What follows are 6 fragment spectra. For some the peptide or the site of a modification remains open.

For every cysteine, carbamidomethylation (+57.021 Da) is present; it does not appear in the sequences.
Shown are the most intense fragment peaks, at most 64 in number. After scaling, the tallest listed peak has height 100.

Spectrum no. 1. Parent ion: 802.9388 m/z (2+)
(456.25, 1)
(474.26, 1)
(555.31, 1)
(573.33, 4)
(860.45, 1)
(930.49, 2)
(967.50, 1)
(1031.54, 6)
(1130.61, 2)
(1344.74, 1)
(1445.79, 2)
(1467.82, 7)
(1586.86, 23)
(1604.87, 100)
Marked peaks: -
Proposed sequence: no confident match

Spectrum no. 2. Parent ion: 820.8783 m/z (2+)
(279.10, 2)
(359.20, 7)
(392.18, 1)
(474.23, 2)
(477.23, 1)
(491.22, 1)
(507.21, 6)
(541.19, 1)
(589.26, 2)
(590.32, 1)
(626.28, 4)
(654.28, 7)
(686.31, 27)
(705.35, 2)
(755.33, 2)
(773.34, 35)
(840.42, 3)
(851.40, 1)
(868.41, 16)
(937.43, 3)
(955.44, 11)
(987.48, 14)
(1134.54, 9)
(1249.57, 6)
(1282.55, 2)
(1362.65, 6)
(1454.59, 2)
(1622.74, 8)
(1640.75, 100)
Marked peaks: 359.20 -> y3 +PSR | 474.23 -> y4 +D | 589.26 -> y5 +D | 686.31 -> y6 +P | 773.34 -> y7 +S | 987.48 -> y8 +K(+86.04) | 1134.54 -> y9 +F | 1249.57 -> y10 +D | 1362.65 -> y11 +L | 279.10 -> b2 +YD | 392.18 -> b3 +L | 507.21 -> b4 +D | 654.28 -> b5 +F | 868.41 -> b6 +K(+86.04) | 955.44 -> b7 +S | 1282.55 -> b10 +PDD | 755.33 -> y7-H2O | 937.43 -> b7-H2O | 626.28 -> a5 | 840.42 -> a6 | 1640.75 -> precursor | 477.23 -> internal DFK(+86.04) | 491.22 -> internal DLDF | 590.32 -> internal LDFK(+86.04)
Proposed sequence: YDLDFK(+86.04)SPDDPSR, probable
Precursor mass error: +3.3 ppm
Backbone bonds with an ion: 9 of 12
Organism: Mus musculus

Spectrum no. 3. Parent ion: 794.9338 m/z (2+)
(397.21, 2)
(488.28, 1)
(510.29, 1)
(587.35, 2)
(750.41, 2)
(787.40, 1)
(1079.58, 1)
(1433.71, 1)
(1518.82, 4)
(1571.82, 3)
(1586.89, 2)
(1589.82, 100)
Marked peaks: 488.28 -> y4 | 587.35 -> y5 +V | 750.41 -> y6 +Y | 1079.58 -> y8 +DK(+86.04) | 397.21 -> b4 | 510.29 -> b5 +L
Proposed sequence: APLDLDK(+86.04)YVEIAR, possible

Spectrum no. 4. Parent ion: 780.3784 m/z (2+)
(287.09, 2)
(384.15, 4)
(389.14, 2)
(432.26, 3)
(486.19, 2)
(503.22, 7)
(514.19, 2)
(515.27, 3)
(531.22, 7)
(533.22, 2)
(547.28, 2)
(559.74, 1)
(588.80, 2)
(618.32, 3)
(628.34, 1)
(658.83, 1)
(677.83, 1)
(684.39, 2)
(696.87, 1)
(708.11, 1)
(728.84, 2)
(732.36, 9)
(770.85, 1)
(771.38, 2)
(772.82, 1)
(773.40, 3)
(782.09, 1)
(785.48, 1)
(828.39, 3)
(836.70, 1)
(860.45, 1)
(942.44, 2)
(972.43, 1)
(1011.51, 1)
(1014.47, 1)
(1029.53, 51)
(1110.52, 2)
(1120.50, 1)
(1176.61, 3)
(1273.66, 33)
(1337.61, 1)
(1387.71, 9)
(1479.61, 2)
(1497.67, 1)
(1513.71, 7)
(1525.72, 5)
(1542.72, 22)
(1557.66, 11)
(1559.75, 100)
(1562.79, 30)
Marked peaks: 432.26 -> y4 | 547.28 -> y5 +D | 618.32 -> y6 +A | 732.36 -> y7 +N | 1029.53 -> y9 +PK(+72.02) | 515.27 -> y9^2 | 1176.61 -> y10 +F | 588.80 -> y10^2 | 1273.66 -> y11 +P | 1387.71 -> y12 +N | 287.09 -> b3 +GDN | 384.15 -> b4 +P | 531.22 -> b5 +F | 828.39 -> b7 +PK(+72.02) | 942.44 -> b8 +N | 1011.51 -> y9-H2O | 514.19 -> b5-NH3 | 503.22 -> a5 | 771.38 -> precursor-H2O^2 | 1559.75 -> precursor
Proposed sequence: GDNPFPK(+72.02)NADGTVR, likely

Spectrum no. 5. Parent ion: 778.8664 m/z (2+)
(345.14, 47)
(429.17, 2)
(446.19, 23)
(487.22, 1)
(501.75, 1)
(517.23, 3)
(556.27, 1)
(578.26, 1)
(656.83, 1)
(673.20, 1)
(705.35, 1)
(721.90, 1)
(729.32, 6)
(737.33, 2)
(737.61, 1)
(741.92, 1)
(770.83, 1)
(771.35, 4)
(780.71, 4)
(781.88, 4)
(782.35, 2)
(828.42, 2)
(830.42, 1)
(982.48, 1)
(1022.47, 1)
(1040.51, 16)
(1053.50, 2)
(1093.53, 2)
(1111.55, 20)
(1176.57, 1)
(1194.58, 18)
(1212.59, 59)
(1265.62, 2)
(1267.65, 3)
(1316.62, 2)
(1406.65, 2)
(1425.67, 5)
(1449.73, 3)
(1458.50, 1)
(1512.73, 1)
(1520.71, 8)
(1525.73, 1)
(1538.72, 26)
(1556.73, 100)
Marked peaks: 345.14 -> y3 +PDN | 446.19 -> y4 +T | 517.23 -> y5 +A | 828.42 -> y7 +PK(+86.04) | 729.32 -> b6 | 1040.51 -> b8 +PK(+86.04) | 1111.55 -> b9 +A | 556.27 -> b9^2 | 1212.59 -> b10 +T | 705.35 -> y12-H2O^2 | 487.22 -> b4-H2O | 1093.53 -> b9-H2O | 1194.58 -> b10-H2O | 1406.65 -> b12-H2O | 1556.73 -> precursor
Proposed sequence: EFIDHSPK(+86.04)ATPDN, possible

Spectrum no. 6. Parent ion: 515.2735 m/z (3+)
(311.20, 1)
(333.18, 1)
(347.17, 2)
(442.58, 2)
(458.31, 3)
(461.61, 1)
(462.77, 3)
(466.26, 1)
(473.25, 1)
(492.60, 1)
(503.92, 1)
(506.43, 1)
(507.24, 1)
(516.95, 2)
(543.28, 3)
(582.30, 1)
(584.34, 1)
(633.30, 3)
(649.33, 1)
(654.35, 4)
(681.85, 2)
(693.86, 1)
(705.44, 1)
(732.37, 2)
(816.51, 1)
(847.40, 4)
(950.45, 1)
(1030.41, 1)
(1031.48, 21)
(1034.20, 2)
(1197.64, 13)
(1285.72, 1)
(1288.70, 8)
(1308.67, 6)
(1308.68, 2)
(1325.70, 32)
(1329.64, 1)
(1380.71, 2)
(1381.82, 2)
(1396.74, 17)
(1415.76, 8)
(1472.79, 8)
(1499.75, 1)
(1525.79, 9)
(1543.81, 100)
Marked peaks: 458.31 -> y4 | 462.77 -> y7^2 +EK(+72.02)H | 1197.64 -> y9 +LC | 1325.70 -> y10 +Q | 1396.74 -> y11 +A | 347.17 -> b3 +FAQ | 1308.67 -> y10-NH3 | 654.35 -> y10-H2O^2 | 1543.81 -> precursor
Proposed sequence: FAQLCEK(+72.02)HGILR, possible

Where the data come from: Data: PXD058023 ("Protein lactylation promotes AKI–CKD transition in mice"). Sample species: Mus musculus. Digestion of the proteins employed trypsin. Spectra were acquired on timsTOF Pro. Fragment m/z values are singly charged equivalents where a charge could be assigned, and as recorded otherwise.